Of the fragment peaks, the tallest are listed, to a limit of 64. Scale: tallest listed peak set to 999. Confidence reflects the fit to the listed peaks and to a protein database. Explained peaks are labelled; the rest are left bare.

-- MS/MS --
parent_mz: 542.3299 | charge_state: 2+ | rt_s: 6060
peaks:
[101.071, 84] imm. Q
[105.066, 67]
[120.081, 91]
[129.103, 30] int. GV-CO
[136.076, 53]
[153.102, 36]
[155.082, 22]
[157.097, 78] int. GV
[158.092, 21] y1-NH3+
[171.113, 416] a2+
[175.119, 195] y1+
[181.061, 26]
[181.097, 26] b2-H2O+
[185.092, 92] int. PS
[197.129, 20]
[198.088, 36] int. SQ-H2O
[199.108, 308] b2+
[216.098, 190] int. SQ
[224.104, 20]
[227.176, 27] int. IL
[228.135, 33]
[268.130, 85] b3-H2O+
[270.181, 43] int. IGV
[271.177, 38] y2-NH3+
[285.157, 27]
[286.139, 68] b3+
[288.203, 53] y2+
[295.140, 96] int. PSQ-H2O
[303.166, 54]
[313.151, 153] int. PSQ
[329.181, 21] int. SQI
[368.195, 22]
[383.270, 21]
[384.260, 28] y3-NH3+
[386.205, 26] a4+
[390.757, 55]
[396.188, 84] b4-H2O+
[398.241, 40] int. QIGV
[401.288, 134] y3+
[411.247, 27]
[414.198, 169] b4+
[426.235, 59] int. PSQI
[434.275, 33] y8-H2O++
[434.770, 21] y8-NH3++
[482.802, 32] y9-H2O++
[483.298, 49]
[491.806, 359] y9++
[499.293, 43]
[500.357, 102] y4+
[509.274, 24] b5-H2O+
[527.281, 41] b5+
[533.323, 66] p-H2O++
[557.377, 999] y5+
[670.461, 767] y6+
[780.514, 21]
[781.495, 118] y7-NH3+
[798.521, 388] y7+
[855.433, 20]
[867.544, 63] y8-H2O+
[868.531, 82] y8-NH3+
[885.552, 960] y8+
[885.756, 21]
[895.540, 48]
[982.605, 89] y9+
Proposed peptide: TPSQIGVILR (confidence 0.50) or TPSQIGVLLR (confidence 0.50)
I/L variants: identical fragment masses.

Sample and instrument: Proteins were subjected to digestion with trypsin. Frag. method: HCD.